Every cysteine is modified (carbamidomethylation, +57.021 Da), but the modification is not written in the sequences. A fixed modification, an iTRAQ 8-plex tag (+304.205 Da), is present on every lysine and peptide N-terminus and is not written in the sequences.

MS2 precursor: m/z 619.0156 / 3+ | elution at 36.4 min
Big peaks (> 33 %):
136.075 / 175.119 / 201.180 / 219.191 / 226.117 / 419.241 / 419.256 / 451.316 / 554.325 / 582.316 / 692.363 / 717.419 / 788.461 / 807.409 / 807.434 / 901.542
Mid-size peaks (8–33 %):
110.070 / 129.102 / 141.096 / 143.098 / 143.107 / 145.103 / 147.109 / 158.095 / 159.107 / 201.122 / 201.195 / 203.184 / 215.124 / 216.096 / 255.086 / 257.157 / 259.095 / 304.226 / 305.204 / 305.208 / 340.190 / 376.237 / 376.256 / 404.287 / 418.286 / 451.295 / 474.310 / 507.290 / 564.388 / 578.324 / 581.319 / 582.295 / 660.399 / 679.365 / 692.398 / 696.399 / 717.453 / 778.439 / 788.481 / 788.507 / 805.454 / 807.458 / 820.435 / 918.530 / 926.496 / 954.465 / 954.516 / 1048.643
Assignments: 175.12 is y(1)+ +R, 474.31 is y(4)+ +SLV, 660.40 is y(6)+ +SV, 717.42 is y(7)+ +G, 788.46 is y(8)+ +A, 901.54 is y(9)+ +L, 419.26 is b(1)+ +N, 582.32 is b(2)+ +Y, 679.37 is b(3)+ +P, 807.43 is b(4)+ +Q, 954.52 is b(5)+ +F, 158.10 is y(1)-NH3+, 257.16 is y(2)-NH3+, 554.33 is a(2)+, 926.50 is a(5)+, 216.10 is int AGS, 136.08 is immonium Y
Candidate sequences:
- NYPQFLAGSVSLVR, probability 0.99
Residues whose order the peaks leave open: S9-V10, S11-V13

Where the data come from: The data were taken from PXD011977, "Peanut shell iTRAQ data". The sample was taken from Arachis hypogaea. Proteomic identification and quantitation of peanut shells under different treatment conditions. Samples were iTRAQ-labelled, pooled into two multiplexed sets, and each set was separated into high-pH reversed-phase fractions analysed by LC-MS/MS. Experimental condition: run type: fraction series; material: shell; extract: high-pH reversed-phase peptide fraction; itraq channels: mixed treatment conditions. Proteins were digested with trypsin. Data acquired on TripleTOF 5600.